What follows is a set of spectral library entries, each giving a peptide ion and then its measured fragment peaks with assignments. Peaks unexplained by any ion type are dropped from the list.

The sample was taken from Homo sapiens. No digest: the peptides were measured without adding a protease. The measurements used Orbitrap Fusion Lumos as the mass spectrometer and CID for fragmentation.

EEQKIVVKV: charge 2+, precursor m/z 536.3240
- 228.170|12 <y2-H2O>
- 229.155|4 <y2-NH3>
- 241.082|7 <b2-H2O>
- 246.181|29 <y2>
- 345.249|17 <y3>
- 369.140|12 <b3-H2O>
- 398.767|13 <y7-NH3++>
- 407.280|11 <y7++>
- 440.322|11 <internal-KIVV>
- 444.318|27 <y4>
- 462.797|6 <y8-H2O++>
- 471.800|4 <y8++>
- 477.784|43 <b8++>
- 497.233|8 <b4-H2O>
- 557.401|15 <y5>
- 610.320|26 <b5-H2O>
- 685.495|9 <y6>
- 709.388|46 <b6-H2O>
- 727.398|9 <b6>
- 808.456|100 <b7-H2O>
- 813.556|8 <y7>
- 826.467|32 <b7>
- 936.554|12 <b8-H2O>
Assignment confidence: 99%

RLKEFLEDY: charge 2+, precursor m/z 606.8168
- 297.109|10 <y2>
- 398.289|8 <b3>
- 458.768|13 <b7++>
- 509.320|8 <b4-H2O>
- 516.281|100 <b8++>
- 527.332|13 <b4>
- 674.400|14 <b5>
- 787.483|34 <b6>
- 916.531|23 <b7>
- 1031.551|7 <b8>
Assignment confidence: 99%

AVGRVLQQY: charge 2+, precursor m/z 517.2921
- 143.118|2 <a2>
- 171.113|3 <b2>
- 182.082|9 <y1>
- 257.125|2 <internal-QQ>
- 292.130|34 <y2-H2O>
- 293.114|23 <y2-NH3>
- 310.140|29 <y2>
- 354.213|4 <b7-NH3++>
- 362.728|6 <b7++>
- 370.212|2 <internal-LQQ>
- 384.237|7 <b4>
- 417.752|16 <b8-H2O++>
- 418.244|29 <b8-NH3++>
- 420.189|17 <y3-H2O>
- 421.172|26 <y3-NH3>
- 426.757|73 <b8++>
- 438.200|27 <y3>
- 481.776|3 <y8++>
- 483.305|14 <b5>
- 534.257|2 <y4-NH3>
- 551.284|7 <y4>
- 596.389|91 <b6>
- 650.353|4 <y5>
- 724.449|100 <b7>
- 835.482|2 <b8-NH3>
- 846.450|13 <y7-NH3>
- 852.508|26 <b8>
- 863.475|28 <y7>
Assignment confidence: 99%

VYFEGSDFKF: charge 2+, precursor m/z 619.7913
- 235.143|25 <a2>
- 263.138|13 <b2>
- 294.180|11 <y2>
- 441.250|11 <y3>
- 537.249|13 <b9++>
- 700.328|32 <y6>
- 798.328|27 <b7>
- 829.372|30 <y7>
- 945.401|38 <b8>
- 976.440|100 <y8>
- 1073.494|61 <b9>
Assignment confidence: 99%

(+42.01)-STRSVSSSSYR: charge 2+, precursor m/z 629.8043
- 321.156|7 <y2-NH3>
- 338.181|7 <y2>
- 387.199|5 <b3>
- 408.186|4 <y3-NH3>
- 512.248|16 <y4>
- 565.282|6 <y10++>
- 573.297|14 <b5>
- 599.279|26 <y5>
- 660.332|7 <b6>
- 668.300|8 <y6-H2O>
- 686.311|77 <y6>
- 747.364|15 <b7>
- 785.379|34 <y7>
- 816.388|7 <b8-H2O>
- 834.392|8 <b8>
- 854.401|8 <y8-H2O>
- 872.410|100 <y8>
- 893.428|8 <a9>
- 903.419|24 <b9-H2O>
- 921.430|29 <b9>
- 1011.483|8 <y9-NH3>
- 1056.499|30 <a10>
- 1084.492|33 <b10>
Assignment confidence: 99%

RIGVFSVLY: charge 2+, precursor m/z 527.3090
- 182.082|25 <y1>
- 295.166|26 <y2>
- 371.224|13 <b7-H2O++>
- 380.230|21 <b7++>
- 426.280|11 <b4>
- 427.767|6 <b8-H2O++>
- 436.772|67 <b8++>
- 573.352|4 <b5>
- 628.334|3 <y5>
- 660.384|4 <b6>
- 759.453|77 <b7>
- 872.538|100 <b8>
Assignment confidence: 99%